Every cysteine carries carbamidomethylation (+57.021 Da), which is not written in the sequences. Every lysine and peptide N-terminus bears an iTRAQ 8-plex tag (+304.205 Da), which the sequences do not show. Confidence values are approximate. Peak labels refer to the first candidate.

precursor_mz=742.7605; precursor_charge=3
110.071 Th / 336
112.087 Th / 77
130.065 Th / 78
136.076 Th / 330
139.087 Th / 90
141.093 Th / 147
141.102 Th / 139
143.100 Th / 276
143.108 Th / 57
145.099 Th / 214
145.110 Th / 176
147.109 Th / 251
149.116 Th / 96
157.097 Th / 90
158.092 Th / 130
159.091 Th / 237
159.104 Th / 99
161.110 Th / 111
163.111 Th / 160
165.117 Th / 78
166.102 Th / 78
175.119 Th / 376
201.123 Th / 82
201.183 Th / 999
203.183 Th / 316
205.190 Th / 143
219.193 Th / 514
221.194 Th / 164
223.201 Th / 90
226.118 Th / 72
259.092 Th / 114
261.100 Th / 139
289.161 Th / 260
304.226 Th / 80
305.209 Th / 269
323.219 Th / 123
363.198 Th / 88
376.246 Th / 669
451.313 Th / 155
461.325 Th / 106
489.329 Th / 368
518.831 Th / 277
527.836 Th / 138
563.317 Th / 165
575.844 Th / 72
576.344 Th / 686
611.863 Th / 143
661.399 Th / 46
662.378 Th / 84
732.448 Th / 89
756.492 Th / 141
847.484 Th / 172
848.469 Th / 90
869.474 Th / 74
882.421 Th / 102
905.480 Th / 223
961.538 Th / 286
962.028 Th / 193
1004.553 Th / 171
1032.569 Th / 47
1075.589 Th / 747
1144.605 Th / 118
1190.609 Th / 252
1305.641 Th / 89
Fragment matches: 175.119 is y1, 363.198 is y3, 563.317 is y5, 662.378 is y6, 848.469 is y7, 905.480 is y8, 1004.553 is y9, 1075.589 is y10, 1190.609 is y11, 1305.641 is y12, 869.474 is y13^2+, 376.246 is b1, 489.329 is b2, 461.325 is b3^2+, 518.831 is b4^2+, 576.344 is b5^2+, 611.863 is b6^2+, 661.399 is b7^2+, 158.092 is y1-NH3, 112.087 is R-NH3 immonium, 159.091 is W immonium, 305.209 is whole tag
First choice: ALKDN(+0.98)AVGWVTVTSR
Confidence in the match: 99%
Elemental formula: C85[13C]14H164N26[15N]2O29 | Calculated monoisotopic mass: 2225.2629 Da | Precursor error: -1.5 ppm | Explained intensity: 42% | Backbone bonds with an ion: 12 of 14 | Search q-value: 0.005 | Protein: Uncharacterized protein (PCOR1329_LOCUS46357, A0ABN9U972) | Residues: 44-58 | Precursor neutral mass: 2225.260 Da | Order taken from the database: T11-V12, T13-S14

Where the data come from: The specimen is from Prorocentrum donghaiense. Trizol protein extraction, reduction/alkylation, trypsin digestion, C18 desalting, iTRAQ 8-plex labelling, high-pH reversed-phase fractionation, nano-LC-MS/MS on a Q Exactive. Experimental condition: material: cells; medium: K medium in filtered seawater (30 psu); itraq mix: 19, 22, 25 and 28 °C, two biological replicates each. Enzyme: trypsin. Peptides were fragmented with HCD and the spectra were recorded on Q Exactive.